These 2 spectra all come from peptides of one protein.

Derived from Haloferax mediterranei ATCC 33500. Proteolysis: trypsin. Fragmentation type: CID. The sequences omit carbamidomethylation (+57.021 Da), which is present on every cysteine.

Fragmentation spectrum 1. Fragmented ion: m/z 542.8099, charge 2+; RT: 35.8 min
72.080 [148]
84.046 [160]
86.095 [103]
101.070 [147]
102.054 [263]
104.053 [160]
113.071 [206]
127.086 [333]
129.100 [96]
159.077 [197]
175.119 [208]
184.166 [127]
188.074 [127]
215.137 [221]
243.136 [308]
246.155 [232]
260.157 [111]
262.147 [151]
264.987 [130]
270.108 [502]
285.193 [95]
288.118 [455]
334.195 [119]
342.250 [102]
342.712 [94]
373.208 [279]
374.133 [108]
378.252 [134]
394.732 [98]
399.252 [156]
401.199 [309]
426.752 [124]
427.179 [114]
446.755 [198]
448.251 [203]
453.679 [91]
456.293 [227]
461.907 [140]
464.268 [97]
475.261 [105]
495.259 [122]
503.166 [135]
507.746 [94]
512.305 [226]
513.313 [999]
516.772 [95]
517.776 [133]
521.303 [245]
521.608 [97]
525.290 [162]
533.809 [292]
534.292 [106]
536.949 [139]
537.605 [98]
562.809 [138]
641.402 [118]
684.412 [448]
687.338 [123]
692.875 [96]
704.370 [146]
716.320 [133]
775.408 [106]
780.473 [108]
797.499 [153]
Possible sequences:
1) GTEIK[+43.0058]GPIAR [fairly confident]
Marked peaks:
513.313: y5
270.108: b3-18
288.118: b3
684.412: y6
401.199: b4
243.136: int EI
533.809: precursor-18^2
373.208: a4
102.054: imm(E)
246.155: y2
456.293: y4
215.137: int EI-28
175.119: y1
159.077: b2
84.046: imm(E-18)
399.252: y7^2
797.499: y7
334.195: y6-17^2
780.473: y7-17
534.292: precursor-17^2
86.095: imm(L/I)
285.193: int IK[+43.0058]
342.712: y6^2

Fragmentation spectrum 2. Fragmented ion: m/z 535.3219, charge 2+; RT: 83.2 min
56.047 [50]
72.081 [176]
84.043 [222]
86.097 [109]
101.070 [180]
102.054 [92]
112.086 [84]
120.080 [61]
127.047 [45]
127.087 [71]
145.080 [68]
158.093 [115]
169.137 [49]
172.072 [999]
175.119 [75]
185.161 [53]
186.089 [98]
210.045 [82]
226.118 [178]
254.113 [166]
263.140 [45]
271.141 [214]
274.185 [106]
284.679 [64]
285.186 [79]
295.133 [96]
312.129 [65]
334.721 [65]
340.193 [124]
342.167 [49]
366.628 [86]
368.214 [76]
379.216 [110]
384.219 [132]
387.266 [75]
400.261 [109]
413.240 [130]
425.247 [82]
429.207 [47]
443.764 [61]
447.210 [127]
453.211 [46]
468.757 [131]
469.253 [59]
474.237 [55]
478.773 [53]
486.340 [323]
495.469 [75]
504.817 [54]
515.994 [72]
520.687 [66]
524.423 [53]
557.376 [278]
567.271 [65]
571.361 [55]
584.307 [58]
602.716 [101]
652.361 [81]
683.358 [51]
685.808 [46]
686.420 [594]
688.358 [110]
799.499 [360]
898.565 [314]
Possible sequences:
1) [+43.0058]-QVLEAVIVR [fairly confident]
Marked peaks:
172.072: b1
686.420: y6
799.499: y7
486.340: y4
898.565: y8
557.376: y5
84.043: imm(E-18)
271.141: b2
101.070: imm(Q)
72.081: imm(V)
254.113: b2-17
384.219: b3
413.240: int VLEA
158.093: y1-17
400.261: y7^2
86.097: imm(L/I)
274.185: y2
102.054: imm(E)
112.086: imm(R-17)
175.119: y1
387.266: y3
567.271: b5-17
584.307: b5

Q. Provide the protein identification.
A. Large ribosomal subunit protein uL14 (rpl14P, I3R7P9).

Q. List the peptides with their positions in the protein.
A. QVLEAVIVR (67-75), GTEIKGPIAR (106-115).

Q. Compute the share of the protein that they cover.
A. 19 of 132 residues (14%).